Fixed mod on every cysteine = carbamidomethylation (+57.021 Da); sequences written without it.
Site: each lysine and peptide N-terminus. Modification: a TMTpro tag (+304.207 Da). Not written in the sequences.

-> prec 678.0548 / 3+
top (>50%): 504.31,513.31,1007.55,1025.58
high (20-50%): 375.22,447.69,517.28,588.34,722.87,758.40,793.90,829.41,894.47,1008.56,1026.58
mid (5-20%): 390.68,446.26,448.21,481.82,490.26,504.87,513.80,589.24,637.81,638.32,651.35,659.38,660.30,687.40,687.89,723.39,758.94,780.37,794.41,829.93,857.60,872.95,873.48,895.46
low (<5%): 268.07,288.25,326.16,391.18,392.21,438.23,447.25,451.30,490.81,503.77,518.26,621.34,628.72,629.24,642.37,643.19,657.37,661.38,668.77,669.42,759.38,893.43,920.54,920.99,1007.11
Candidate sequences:
1) AAGFENIPAVVAAAASLR (near certain)
Modified residues: only the fixed ones
Elemental formula: C85[13C]7H151N23[15N]2O26
Explained intensity: 75%
Bonds covered: 13 of 17
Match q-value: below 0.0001
Residues the ladder does not order: A1-G3, P8-A9, L17-R18
Annotated peaks:
ion	m/z
y2	288.25
y3	375.22
y4	446.26
y5	517.28
y6	588.34
y7	659.38
y8	758.40
y9	857.60
y11	1025.58
y11²⁺	513.31
b3	504.31
b4	651.35
b5	780.37
b5²⁺	390.68
b6	894.47
b6²⁺	447.69
b7	1007.55
b10²⁺	637.81
b11²⁺	687.40
b12²⁺	722.87
b14²⁺	794.41
b15²⁺	829.93
b16²⁺	872.95
y7-NH3	642.37
b17-H2O²⁺	920.54
y5 iso1	518.26
y6 iso1	589.24
b6 iso1	895.46
b7 iso1	1008.56
y11 iso1	1026.58

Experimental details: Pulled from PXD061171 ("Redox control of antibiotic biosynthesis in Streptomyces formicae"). Sample source (organism): Streptomyces formicae. Conditions of this sample: material: whole-cell biomass; medium: SFM agar; time: 5 days growth. Proteins were proteolysed with trypsin. Setup: Orbitrap Eclipse, CID. Fragment tolerance: 0.5 m/z.